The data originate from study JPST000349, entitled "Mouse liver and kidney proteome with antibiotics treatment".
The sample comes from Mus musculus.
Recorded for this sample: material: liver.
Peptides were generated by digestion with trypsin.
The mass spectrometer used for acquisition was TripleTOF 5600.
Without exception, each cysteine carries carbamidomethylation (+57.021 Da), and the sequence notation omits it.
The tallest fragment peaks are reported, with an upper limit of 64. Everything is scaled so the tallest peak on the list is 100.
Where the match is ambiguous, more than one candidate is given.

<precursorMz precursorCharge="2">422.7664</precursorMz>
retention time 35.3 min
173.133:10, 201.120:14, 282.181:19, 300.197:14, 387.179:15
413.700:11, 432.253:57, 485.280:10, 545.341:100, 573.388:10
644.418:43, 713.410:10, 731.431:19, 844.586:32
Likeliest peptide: LSVIGSIR
P(correct): 0.80
Alternatives: something else [0.20]
Identified fragments: 201.120 -> b2; 282.181 -> b3-H2O; 300.197 -> b3; 432.253 -> y4; 545.341 -> y5; 644.418 -> y6; 731.431 -> y7